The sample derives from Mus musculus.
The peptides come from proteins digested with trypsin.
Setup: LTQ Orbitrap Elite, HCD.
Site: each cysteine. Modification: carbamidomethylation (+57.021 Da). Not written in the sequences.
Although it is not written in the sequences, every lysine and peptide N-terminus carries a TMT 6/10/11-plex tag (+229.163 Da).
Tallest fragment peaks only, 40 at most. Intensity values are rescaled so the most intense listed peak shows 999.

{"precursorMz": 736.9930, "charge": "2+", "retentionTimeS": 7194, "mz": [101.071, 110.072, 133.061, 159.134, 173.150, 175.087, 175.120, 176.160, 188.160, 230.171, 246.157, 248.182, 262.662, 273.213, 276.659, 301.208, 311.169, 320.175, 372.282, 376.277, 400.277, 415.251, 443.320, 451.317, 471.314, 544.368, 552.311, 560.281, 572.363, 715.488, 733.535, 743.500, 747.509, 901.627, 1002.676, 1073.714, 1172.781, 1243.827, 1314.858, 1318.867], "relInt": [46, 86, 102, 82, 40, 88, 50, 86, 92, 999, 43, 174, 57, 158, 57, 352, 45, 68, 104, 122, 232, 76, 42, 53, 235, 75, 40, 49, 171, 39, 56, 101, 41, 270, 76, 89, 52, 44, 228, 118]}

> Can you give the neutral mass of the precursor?
Applying (m/z − 1.00728) × 2 yields 1471.971 Da.

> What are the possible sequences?
AVATPAKK, probability 0.99

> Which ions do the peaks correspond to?
ion	m/z
cleaved tag	230.171
a1	273.213
b1	301.208
a2	372.282
y1	376.277
b2	400.277
a3	443.320
y4^2	451.317
b3	471.314
a4	544.368
b4	572.363
y2	733.535
y4	901.627
y5	1002.676
y6	1073.714
y7	1172.781

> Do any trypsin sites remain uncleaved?
The sequence shows 1: after K7.

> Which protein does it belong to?
Nucleolin (Ncl, P09405), residues 89 to 96.

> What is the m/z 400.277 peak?
m/z 400.277 is assigned as b2, that is, the first 2 residues (AV), charge 1+.